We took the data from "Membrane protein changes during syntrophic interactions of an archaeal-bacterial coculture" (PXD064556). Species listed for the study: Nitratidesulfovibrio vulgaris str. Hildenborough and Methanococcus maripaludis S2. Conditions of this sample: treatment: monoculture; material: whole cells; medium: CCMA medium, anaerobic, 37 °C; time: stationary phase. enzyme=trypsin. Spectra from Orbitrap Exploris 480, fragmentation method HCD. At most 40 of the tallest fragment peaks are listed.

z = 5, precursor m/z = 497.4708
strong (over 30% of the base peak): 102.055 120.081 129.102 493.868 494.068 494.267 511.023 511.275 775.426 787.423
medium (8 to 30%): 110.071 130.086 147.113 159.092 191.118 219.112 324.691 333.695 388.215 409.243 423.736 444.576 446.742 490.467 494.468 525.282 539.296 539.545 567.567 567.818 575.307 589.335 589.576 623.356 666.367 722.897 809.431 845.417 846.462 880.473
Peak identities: a1 at 102.06, immonium H at 110.07, y1-H2O at 129.10, y1-NH3 at 130.09, y1 at 147.11, y5-H2O++ at 324.69, y5++ at 333.70, y3 at 409.24, y7++ at 446.74, parent-H2O^5 at 493.87, parent-NH3^5 at 494.07, parent-NH3^5 M+1 at 494.27, parent-NH3^5 M+2 at 494.47, b11-H2O++ at 666.37, b12-H2O++ at 722.90, b13-H2O++ at 787.42
Proposed sequence: ESLIHKIERNEIEPEEKYVK
How sure: tentative, 60%
Neutral mass: 2482.318 Da